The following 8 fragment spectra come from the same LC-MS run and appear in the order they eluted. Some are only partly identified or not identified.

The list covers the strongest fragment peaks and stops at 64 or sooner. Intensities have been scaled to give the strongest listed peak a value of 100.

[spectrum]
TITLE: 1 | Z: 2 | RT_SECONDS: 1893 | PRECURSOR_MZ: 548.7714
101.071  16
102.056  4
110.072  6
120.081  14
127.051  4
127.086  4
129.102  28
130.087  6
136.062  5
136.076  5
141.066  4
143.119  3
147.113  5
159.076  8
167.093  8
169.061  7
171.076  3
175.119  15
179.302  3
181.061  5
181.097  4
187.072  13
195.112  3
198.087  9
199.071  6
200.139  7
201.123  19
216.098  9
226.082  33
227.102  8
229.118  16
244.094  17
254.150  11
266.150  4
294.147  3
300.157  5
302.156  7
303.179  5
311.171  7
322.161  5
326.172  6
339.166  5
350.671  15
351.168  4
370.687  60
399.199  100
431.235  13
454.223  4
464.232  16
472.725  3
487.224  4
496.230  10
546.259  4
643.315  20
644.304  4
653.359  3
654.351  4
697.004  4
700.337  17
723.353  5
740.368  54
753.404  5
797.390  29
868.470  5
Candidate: E(cam)GIPPDQQR, probability 50% / (cam)-EGIPPDQQR, probability 20%
Localization is not certain.
Fragment assignments (first sequence): 101.071 imm(Q), 159.076 a1+, 175.119 y1+, 216.098 a2+, 226.082 b2-H2O+, 244.094 b2+, 303.179 y2+, 322.161 y5++, 339.166 b3-H2O+, 370.687 y6++, 431.235 y3+, 454.223 b4+, 546.259 y4+, 643.315 y5+, 740.368 y6+

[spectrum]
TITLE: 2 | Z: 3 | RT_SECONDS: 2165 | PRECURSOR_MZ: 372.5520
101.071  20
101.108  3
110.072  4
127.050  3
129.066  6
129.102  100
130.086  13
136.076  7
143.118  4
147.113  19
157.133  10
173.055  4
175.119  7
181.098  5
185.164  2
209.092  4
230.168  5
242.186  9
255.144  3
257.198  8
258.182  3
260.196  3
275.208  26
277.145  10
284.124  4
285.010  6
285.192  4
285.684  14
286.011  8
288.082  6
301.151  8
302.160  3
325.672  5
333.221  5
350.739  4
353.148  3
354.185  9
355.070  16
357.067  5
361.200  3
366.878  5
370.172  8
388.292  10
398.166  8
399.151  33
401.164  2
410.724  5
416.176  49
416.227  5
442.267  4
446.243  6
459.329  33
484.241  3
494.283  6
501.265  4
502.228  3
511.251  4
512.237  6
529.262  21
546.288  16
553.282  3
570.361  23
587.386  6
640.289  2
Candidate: (cam)-SGVIQDALKK, probability 40% / (cam)-SGVIDQALKK, probability 25%
These differ by one swap of neighbours.
Fragment assignments (first sequence): 101.071 imm(Q), 101.108 imm(K), 129.102 y1-H2O+, 130.086 y1-NH3+, 147.113 y1+, 230.168 y4++, 257.198 y2-H2O+, 258.182 y2-NH3+, 275.208 y2+, 301.151 b3+, 366.878 p-NH3+++, 388.292 y3+, 459.329 y4+, 640.289 b6-NH3+

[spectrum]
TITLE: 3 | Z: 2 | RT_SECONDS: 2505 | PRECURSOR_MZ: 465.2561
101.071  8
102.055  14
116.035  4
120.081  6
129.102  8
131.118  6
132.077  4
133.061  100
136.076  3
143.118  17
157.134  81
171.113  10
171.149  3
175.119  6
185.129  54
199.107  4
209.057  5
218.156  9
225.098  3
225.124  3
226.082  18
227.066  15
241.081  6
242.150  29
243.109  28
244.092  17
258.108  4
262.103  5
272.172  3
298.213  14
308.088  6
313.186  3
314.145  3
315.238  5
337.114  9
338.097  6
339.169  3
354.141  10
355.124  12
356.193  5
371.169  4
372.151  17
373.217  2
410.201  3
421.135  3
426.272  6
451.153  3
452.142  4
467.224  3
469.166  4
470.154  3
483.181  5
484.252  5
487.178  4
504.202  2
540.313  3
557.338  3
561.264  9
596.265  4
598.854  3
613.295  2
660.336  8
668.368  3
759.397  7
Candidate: AVVVVD(cam)DR, probability 20% / AVVVVDD(cam)R, probability 20%
Localization is not certain.
Fragment assignments (first sequence): 143.118 a2+, 171.113 b2+, 175.119 y1+, 561.264 y4+, 660.336 y5+, 759.397 y6+

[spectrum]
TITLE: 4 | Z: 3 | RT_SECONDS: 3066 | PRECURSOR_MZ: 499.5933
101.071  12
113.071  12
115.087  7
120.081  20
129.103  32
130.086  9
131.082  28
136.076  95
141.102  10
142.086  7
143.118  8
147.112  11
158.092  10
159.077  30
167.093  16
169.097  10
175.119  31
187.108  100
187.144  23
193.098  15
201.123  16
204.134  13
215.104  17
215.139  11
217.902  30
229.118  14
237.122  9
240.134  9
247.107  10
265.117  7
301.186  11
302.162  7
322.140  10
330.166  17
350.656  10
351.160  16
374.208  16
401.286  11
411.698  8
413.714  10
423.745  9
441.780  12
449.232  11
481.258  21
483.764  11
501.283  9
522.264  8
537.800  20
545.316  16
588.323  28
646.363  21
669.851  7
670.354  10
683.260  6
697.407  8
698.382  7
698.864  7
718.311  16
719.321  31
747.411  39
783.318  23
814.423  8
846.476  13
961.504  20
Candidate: unassigned

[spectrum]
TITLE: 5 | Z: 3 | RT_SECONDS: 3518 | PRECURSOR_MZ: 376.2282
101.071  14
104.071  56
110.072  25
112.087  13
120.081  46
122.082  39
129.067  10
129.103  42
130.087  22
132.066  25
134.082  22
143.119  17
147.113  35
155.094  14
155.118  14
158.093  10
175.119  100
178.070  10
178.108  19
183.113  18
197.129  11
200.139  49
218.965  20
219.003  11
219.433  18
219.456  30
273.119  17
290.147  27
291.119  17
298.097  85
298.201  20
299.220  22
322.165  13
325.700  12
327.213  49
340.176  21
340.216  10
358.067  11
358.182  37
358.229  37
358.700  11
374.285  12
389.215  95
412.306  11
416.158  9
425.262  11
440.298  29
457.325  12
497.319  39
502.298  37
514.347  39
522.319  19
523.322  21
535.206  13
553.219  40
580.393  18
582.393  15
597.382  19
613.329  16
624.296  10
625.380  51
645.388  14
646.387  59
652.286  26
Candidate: (cam)-RLLGQIVDR, probability 70%
Fragment assignments: 101.071 imm(Q), 112.087 imm(R-NH3), 158.093 y1-NH3+, 175.119 y1+, 273.119 y2-NH3+, 290.147 y2+, 299.220 a2+, 327.213 b2+, 389.215 y3+, 412.306 a3+, 440.298 b3+, 497.319 b4+, 502.298 y4+, 597.382 a5+, 613.329 y5-NH3+, 625.380 b5+

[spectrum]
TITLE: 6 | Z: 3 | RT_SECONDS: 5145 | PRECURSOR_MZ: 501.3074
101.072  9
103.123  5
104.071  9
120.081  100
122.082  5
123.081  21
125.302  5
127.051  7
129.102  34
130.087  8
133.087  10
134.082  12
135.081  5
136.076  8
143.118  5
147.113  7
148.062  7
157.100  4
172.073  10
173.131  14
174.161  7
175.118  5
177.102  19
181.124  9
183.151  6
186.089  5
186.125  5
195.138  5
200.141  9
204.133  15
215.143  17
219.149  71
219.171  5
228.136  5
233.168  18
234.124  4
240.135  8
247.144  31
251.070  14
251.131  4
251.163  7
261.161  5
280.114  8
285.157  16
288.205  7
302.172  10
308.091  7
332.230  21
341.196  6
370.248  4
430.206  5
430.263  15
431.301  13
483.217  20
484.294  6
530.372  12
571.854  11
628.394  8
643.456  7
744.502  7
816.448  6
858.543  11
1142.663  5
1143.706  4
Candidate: VFIGNLNTLVVK(cam)K, probability 75%
Fragment assignments: 120.081 imm(F), 129.102 y1-H2O+, 130.087 y1-NH3+, 147.113 y1+, 219.149 a2+, 247.144 b2+, 285.157 int(IGN), 332.230 y2+, 431.301 y3+, 530.372 y4+, 571.854 y10++, 628.394 y11++, 643.456 y5+, 744.502 y6+, 858.543 y7+

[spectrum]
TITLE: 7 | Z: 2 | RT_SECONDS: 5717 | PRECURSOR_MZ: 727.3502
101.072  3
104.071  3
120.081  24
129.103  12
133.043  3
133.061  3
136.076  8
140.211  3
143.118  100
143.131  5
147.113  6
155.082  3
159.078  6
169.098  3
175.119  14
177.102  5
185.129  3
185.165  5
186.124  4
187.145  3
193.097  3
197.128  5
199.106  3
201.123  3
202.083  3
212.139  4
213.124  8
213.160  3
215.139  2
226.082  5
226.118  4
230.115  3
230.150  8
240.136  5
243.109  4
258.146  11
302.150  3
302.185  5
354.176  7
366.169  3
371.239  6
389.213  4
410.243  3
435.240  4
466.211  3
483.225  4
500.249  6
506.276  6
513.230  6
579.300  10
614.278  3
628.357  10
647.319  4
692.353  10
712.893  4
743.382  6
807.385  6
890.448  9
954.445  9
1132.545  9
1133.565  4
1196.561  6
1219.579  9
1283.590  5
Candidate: (cam)-ISNQFDWALM(ox)R, probability 85%
Mods: carbamidomethylation on the N-terminus and oxidation on M10
Molecular formula: C64H96N18O19S
Error: +2.7 ppm
Intensity explained: 61%
Taxon: Homo sapiens
Fragment assignments: 101.072 imm(Q), 120.081 imm(F), 143.118 a1+, 175.119 y1+, 185.129 int(AL), 202.083 int(SN), 230.150 a2+, 240.136 b2-H2O+, 243.109 int(NQ), 258.146 b2+, 354.176 b3-H2O+, 371.239 y3-CH4SO+, 435.240 y3+, 483.225 b4-NH3+, 500.249 b4+, 506.276 y4+, 628.357 y5-CH4SO+, 647.319 b5+, 692.353 y5+, 743.382 y6-CH4SO+, 807.385 y6+, 954.445 y7+, 1132.545 b9+, 1196.561 y9+, 1283.590 y10+

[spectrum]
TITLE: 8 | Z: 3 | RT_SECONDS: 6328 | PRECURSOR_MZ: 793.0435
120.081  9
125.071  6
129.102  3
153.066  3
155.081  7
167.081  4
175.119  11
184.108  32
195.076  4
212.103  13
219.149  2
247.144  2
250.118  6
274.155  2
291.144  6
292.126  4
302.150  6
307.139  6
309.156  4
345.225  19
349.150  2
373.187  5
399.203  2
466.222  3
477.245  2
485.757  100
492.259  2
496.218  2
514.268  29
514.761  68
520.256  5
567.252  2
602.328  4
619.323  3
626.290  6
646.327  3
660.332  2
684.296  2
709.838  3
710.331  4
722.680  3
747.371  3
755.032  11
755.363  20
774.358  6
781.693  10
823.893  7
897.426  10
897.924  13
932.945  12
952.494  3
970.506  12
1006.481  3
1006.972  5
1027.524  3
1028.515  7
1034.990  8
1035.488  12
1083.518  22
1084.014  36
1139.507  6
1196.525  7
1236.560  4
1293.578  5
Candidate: NPPGFAFVEFE(cam)DPRDAADAVR, probability 35% / NPPGFAFVEFED(cam)PRDAADAVR, probability 30%
Localization is not certain.
Fragment assignments (first sequence): 120.081 imm(F), 155.081 int(PG), 175.119 y1+, 184.108 a2+, 195.076 b2-NH3+, 212.103 b2+, 219.149 int(FV-CO), 247.144 int(FV), 291.144 b3-H2O+, 292.126 b3-NH3+, 302.150 int(PGF), 309.156 b3+, 345.225 y3+, 349.150 b4-NH3+, 373.187 int(PGFA), 399.203 int(PPGF), 477.245 y9-NH3++, 485.757 y9++, 496.218 b5-NH3+, 514.268 y5-NH3+, 520.256 int(PGFAF), 567.252 b6-NH3+, 602.328 y6+, 619.323 int(PGFAFV), 626.290 int(PRDAAD), 709.838 y12++, 722.680 y19+++, 755.032 y20+++, 755.363 y20+++ 13C, 774.358 y13++, 823.893 y14++, 897.426 y15++, 897.924 y15++ 13C, 932.945 y16++, 952.494 y9-H2O+, 970.506 y9+, 1006.481 y17++, 1034.990 y18++, 1035.488 y18++ 13C, 1083.518 y19++, 1084.014 y19++ 13C

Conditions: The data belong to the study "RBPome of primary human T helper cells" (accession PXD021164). Material from Homo sapiens was analysed. The proteins underwent trypsin digestion. Fragment spectra were generated by HCD and measured on Q Exactive HF.